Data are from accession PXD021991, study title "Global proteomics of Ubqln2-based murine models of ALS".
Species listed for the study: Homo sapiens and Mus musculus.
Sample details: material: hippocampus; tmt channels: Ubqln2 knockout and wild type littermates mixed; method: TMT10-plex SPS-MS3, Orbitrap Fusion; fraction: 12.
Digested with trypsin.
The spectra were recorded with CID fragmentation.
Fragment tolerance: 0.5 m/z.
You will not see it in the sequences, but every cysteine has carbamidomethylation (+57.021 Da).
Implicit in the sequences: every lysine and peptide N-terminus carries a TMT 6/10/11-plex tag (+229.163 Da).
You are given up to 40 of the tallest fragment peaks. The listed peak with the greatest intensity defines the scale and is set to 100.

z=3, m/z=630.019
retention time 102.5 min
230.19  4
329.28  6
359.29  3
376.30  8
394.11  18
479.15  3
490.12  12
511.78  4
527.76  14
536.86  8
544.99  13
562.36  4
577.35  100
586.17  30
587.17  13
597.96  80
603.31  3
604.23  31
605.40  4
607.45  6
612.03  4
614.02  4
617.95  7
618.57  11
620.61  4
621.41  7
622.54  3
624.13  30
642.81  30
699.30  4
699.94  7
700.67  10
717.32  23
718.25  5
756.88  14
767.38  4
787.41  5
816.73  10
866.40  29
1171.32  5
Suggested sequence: LDPSAEETVINNK
Chance of being right: 0.99
PTMs: only the fixed ones
Calculated mass: 1887.0355 Da
Matched intensity: 52%
Bonds covered: 5 of 12
Taxon: Mus musculus
Stretches of unproven order: L1-T8
Fragment ions: y1 = 376.30 | y2 = 490.12 | y3 = 604.23 | y4 = 717.32 | y5 = 816.73 | b8^2+ = 536.86 | b10^2+ = 642.81 | b11^2+ = 699.94 | b12^2+ = 756.88 | y4-H2O = 699.30 | b8-H2O^2+ = 527.76 | b9-H2O^2+ = 577.35 | b9^2+ or y3-H2O = 586.17 | y3 iso1 = 605.40 | y4 iso1 = 718.25